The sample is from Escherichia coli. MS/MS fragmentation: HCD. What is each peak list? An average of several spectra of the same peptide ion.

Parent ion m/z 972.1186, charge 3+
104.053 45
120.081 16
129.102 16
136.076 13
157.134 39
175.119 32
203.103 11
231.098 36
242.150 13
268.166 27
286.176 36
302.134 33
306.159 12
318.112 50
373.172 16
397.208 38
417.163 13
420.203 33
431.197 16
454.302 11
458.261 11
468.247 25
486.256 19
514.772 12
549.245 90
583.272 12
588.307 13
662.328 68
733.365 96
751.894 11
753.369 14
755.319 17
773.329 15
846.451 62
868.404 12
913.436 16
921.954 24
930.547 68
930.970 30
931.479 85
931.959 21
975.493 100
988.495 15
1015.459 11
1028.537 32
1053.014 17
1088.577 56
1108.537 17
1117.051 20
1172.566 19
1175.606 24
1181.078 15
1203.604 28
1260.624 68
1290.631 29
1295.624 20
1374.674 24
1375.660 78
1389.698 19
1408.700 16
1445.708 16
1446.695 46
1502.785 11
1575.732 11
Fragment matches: 175.119 is y1 +R, 306.159 is y2 +M, 420.203 is y3 +N, 549.245 is y4 +E, 662.328 is y5 +I, 733.365 is y6 +A, 846.451 is y7 +L, 975.493 is y8 +E, 1088.577 is y9 +I, 1203.604 is y10 +D, 1260.624 is y11 +G, 1374.674 is y12 +N, 1445.708 is y13 +A, 921.954 is y17-NH3++, 268.166 is internal ALT-H2O, 286.176 is internal ALT, 302.134 is internal TEA, 104.053 is immonium M
Possible identities:
1) TGAGM[Oxidation]M[Oxidation]DCKKALTEANGDIELAIENMR (0.99)
Elemental formula: C117H200N34O44S4 | Matched intensity: 44% | Backbone bonds with an ion: 13 of 26 | Protein match: Elongation factor Ts (tsf, P0A6P1) | Location: 16-42